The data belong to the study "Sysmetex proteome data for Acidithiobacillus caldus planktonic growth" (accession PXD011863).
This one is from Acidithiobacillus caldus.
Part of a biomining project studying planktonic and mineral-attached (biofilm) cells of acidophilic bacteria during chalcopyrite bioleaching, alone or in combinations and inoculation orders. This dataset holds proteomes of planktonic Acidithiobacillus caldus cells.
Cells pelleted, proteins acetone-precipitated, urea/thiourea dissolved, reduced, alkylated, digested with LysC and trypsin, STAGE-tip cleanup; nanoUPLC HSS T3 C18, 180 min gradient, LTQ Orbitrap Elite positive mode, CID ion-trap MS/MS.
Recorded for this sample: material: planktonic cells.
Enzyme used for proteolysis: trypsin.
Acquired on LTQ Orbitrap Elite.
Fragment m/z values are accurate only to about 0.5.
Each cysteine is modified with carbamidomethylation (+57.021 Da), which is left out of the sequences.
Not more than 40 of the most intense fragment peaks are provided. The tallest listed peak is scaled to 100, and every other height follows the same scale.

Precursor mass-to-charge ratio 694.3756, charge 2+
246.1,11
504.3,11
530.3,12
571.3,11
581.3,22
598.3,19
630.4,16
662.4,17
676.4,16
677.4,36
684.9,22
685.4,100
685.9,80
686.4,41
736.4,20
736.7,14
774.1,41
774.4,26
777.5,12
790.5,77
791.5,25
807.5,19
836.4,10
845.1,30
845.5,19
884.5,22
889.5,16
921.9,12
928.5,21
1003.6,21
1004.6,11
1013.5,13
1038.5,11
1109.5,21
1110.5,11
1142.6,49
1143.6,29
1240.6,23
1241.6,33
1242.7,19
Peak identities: 246.1 -> y2; 581.3 -> b6-NH3; 598.3 -> b6; 662.4 -> y6; 685.4 -> precursor-H2O++; 790.5 -> y8; 791.5 -> y8 13C; 889.5 -> y9; 928.5 -> a10; 1003.6 -> y10; 1004.6 -> y10 13C; 1038.5 -> b11-NH3; 1142.6 -> b12; 1143.6 -> b12 13C; 1241.6 -> b13; 1242.7 -> b13 13C
Candidate: GVEVNVGATEVSVK - high, 90%
Modified residues: none; Calculated mass: 1386.7355 Da; Mass error: +0.9 ppm; Cleavages seen: 6 of 13; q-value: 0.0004; Protein match: Large ribosomal subunit protein uL6 (rplF, A0A1E7YQT8); Residues: 14-27